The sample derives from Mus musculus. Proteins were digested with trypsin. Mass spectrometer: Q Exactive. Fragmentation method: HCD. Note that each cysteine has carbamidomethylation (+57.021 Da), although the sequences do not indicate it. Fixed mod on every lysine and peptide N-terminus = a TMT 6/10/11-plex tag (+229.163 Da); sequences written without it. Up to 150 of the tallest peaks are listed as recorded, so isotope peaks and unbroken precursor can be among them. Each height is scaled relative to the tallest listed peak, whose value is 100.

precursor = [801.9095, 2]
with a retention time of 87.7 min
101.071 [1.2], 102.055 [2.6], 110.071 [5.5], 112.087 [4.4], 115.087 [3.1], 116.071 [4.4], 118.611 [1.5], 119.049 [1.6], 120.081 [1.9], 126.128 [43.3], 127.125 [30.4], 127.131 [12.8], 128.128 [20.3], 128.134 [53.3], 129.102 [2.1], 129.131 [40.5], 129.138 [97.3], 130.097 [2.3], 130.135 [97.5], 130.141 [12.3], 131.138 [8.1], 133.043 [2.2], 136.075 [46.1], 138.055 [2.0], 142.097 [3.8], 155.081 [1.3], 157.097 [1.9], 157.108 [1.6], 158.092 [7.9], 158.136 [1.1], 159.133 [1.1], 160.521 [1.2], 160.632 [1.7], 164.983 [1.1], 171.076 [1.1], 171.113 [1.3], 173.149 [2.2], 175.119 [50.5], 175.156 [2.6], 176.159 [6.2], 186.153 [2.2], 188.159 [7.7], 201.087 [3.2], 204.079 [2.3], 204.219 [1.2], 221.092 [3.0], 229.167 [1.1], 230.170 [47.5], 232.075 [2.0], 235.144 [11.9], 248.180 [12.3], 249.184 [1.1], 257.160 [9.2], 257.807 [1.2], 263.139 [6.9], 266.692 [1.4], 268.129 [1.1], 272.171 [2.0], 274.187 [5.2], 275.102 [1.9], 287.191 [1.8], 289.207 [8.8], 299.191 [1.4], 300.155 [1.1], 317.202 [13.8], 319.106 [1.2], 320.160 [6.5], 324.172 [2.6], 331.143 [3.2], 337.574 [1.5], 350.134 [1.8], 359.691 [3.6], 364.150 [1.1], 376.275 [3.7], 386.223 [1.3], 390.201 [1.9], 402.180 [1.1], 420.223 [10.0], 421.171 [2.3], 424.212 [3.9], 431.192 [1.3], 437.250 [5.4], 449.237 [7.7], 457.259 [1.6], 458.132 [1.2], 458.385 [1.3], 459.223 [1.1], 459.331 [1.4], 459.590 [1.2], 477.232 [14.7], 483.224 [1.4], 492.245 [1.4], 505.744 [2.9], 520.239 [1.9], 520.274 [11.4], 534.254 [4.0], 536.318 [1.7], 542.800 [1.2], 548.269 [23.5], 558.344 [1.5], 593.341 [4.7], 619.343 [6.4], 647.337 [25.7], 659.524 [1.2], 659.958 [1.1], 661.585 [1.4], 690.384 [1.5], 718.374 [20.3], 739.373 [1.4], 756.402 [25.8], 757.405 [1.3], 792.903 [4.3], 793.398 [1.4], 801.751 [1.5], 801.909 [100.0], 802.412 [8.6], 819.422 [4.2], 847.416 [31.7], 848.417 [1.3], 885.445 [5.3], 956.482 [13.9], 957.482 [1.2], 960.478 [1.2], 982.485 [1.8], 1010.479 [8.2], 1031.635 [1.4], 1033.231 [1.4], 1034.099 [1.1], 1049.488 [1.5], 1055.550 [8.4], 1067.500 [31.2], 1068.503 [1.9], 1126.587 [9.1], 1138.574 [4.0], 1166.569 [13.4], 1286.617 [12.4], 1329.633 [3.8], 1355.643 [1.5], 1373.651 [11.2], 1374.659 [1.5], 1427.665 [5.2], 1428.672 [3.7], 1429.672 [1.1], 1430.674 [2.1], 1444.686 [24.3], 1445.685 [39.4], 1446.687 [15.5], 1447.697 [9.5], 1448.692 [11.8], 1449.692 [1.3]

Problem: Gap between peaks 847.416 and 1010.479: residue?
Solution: Gap: 163.063 | Match: tyrosine (Y) | Residue mass: 163.063

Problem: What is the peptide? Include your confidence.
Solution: SCAVAEYGVYVR
Reliability: firm, 99%
Next best: n/a

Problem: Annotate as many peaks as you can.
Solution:
- 102.055: imm. E
- 112.087: imm. R-NH3
- 126.128: reporter ion
- 127.125: reporter ion
- 127.131: reporter ion
- 128.128: reporter ion
- 128.134: reporter ion
- 129.102: internal-GV-CO
- 129.131: reporter ion
- 129.138: reporter ion
- 130.135: reporter ion
- 130.141: reporter ion
- 131.138: reporter ion
- 133.043: imm. C(cam)
- 136.075: imm. Y
- 157.097: internal-GV
- 157.108: y1-H2O+
- 158.092: y1-NH3+
- 171.113: internal-AV
- 175.119: y1+
- 201.087: internal-AE
- 204.079: internal-CA-CO
- 221.092: internal-YG
- 230.170: whole tag
- 232.075: internal-CA
- 235.144: internal-VY-CO
- 257.160: y2-NH3+
- 263.139: internal-VY
- 274.187: y2+
- 289.207: a1+
- 300.155: internal-VAE
- 317.202: b1+
- 320.160: internal-YGV
- 331.143: internal-CAV
- 350.134: internal-EYG
- 364.150: internal-AEY
- 402.180: internal-CAVA
- 420.223: y3-NH3+
- 421.171: internal-AEYG
- 437.250: y3+
- 449.237: a2+
- 459.223: b2-H2O+
- 477.232: b2+
- 483.224: internal-YGVY
- 520.274: a3+
- 536.318: y4+
- 548.269: b3+
- 593.341: y5+
- 619.343: a4+
- 647.337: b4+
- 690.384: a5+
- 718.374: b5+
- 739.373: y6-NH3+
- 756.402: y6+
- 757.405: y6+ isotope
- 792.903: precursor-H2O++
- 793.398: precursor-H2O++ isotope
- 801.909: precursor++
- 802.412: precursor++ isotope
- 819.422: a6+
- 847.416: b6+
- 848.417: b6+ isotope
- 885.445: y7+
- 956.482: y8+
- 957.482: y8+ isotope
- 982.485: a7+
- 1010.479: b7+
- 1049.488: b8-H2O+
- 1055.550: y9+
- 1067.500: b8+
- 1068.503: b8+ isotope
- 1126.587: y10+
- 1138.574: a9+
- 1166.569: b9+
- 1286.617: y11+
- 1329.633: b10+